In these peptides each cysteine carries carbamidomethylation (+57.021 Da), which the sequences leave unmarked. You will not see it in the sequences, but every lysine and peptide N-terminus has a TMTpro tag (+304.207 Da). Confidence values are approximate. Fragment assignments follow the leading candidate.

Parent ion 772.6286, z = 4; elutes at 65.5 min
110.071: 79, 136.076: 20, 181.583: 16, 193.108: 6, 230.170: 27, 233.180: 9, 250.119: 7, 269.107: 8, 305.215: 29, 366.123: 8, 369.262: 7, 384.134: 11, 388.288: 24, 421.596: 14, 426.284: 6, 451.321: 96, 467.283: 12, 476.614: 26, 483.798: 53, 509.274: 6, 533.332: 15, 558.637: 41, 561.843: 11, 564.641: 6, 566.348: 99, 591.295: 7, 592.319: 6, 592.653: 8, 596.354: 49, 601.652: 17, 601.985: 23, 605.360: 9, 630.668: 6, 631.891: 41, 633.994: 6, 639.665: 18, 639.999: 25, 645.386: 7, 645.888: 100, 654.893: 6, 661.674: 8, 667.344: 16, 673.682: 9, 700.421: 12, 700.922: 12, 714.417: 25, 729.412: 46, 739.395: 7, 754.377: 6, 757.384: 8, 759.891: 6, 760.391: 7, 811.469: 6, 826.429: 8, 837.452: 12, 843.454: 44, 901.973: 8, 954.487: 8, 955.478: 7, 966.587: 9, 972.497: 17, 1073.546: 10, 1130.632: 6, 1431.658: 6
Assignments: 451.321 is y1; 566.348 is y2; 729.412 is y3; 843.454 is y4; 972.497 is y5; 1073.546 is y6; 1431.658 is y9; 369.262 is b1^2; 426.284 is b2^2; 966.587 is b3; 483.798 is b3^2; 533.332 is b4^2; 561.843 is b5^2; 509.274 is b8^3; 591.295 is b10^3; 826.429 is y4-NH3; 954.487 is y5-H2O; 955.478 is y5-NH3; 596.354 is b6-H3PO4^2; 645.888 is b7-H3PO4^2; 714.417 is b8-H3PO4^2; 837.452 is b10-H3PO4^2; 901.973 is b11-H3PO4^2; 269.107 is HM internal; 384.134 is HMD internal; 110.071 is imm H; 136.076 is imm Y; 305.215 is tag ion
Proposed sequence: KNDVGS(ph)VHMDENTENYDK
Match probability: 99%
Chemical formula: C109[13C]21H207N28[15N]6O47PS
Calculated mass: 3086.4838 Da
Matched intensity: 63%
From protein: Chromatin remodeling protein (PF3D7_1104200, Q8IIW0)
Position in protein: 20-37
Organism: Plasmodium falciparum
Measured neutral mass: 3086.485 Da
Stretches of unproven order: S6-H8, E11-N12

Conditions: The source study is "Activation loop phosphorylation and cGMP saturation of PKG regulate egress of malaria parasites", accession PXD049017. Source species: Plasmodium falciparum 3D7. The sample: strain: 3D7; material: schizonts; treatment: compound 2 for 2 h then washout for 15 min; extract: phosphopeptides (SMOAC TiO2 and Fe-NTA), high pH reversed-phase fraction; tmt mix: PKG-GFP control, pkg T695A and pkg T695E lines (rapamycin treated), 3 biological x 2 technical replicates; fraction: 4. The peptides result from digestion with trypsin. MS/MS on Orbitrap Eclipse, fragmentation by HCD.